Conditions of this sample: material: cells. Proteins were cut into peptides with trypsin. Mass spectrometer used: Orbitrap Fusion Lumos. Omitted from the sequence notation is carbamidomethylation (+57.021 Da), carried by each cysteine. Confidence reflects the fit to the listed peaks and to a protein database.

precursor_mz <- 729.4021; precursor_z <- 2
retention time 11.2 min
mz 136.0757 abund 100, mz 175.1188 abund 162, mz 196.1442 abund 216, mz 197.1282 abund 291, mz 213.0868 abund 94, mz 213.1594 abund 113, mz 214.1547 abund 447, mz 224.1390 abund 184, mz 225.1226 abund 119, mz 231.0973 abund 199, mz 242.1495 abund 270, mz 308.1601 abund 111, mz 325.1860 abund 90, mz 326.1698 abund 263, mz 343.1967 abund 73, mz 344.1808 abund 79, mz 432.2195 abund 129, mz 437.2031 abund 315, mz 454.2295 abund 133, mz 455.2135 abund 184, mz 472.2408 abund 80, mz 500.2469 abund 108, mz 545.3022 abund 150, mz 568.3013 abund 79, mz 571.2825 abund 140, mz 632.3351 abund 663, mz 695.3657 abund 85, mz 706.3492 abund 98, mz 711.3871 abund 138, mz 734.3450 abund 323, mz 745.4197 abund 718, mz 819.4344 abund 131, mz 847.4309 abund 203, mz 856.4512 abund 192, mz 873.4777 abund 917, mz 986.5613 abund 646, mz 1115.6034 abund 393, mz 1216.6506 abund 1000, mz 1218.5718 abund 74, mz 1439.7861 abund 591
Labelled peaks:
mz,ion
175.12,y1+
432.22,y3+
545.30,y4+
632.34,y5+
745.42,y6+
873.48,y7+
986.56,y8+
1115.60,y9+
1216.65,y10+
242.15,b2+
343.20,b3+
472.24,b4+
856.45,y7-NH3+
224.14,b2-H2O+
225.12,b2-NH3+
325.19,b3-H2O+
326.17,b3-NH3+
454.23,b4-H2O+
455.21,b4-NH3+
568.30,b5-NH3+
695.37,b6-H2O+
214.15,a2+
213.09,int. TE-H2O
231.10,int. TE
344.18,int. LTE
Assignment: QLTELQLSLQER, probability 99%
Elemental formula: C62H108N18O22
Theoretical neutral mass: 1456.7886 Da
Explained intensity: 71%
Bonds covered: 9 of 11
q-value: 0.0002
Observed mass: 1456.790 Da
Order taken from the database: Q1-L2, Q10-E11